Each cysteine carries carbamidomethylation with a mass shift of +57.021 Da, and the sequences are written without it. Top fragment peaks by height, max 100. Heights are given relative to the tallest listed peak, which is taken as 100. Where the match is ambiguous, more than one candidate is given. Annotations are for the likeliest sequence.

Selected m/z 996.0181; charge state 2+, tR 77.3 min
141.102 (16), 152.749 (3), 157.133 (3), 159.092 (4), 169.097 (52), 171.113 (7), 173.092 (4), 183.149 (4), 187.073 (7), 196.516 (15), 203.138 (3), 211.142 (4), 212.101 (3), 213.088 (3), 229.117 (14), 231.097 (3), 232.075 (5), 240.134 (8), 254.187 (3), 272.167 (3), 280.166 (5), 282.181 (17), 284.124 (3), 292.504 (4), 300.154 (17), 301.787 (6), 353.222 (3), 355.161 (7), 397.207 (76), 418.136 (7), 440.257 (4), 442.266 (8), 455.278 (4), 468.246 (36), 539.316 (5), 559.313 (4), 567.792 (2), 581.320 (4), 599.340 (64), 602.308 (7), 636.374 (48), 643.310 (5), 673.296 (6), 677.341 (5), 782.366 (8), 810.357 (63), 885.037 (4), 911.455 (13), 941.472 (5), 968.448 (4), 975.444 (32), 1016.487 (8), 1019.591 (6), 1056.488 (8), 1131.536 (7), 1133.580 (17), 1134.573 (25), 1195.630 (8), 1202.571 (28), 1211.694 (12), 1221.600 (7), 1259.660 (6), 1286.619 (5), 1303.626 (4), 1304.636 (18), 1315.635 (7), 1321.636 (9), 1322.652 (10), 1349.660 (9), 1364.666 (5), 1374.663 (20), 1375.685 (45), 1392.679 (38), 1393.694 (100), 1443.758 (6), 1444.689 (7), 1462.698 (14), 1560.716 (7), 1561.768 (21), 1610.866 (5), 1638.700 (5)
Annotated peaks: 203.14 = y_2 | 232.08 = b_2 | 240.13 = int. APA | 282.18 = int. PAI | 300.15 = y_3-H2O | 397.21 = int. PAID | 418.14 = b_4 | 468.25 = int. PAIDA | 581.32 = y_6-H2O | 599.34 = y_6 | 673.30 = b_7 | 810.36 = b_8 | 1133.58 = b_11 | 1303.63 = b_13-H2O | 1321.64 = b_13 | 1374.66 = b_14-H2O | 1392.68 = b_14
Candidates, best first:
- ACADIAAHPILSTAPAIDAL | likely, 75%

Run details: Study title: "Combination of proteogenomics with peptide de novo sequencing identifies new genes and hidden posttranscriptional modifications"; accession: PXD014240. Organism of origin: Sordaria macrospora. Experimental condition: strain: R19027 (wild type); genotype: wild type; genome: PRJNA391581; material: mycelium; time: 7 days; medium: BMM liquid medium; method: trypsin digestion, pH 8. Peptides were produced with trypsin as the protease.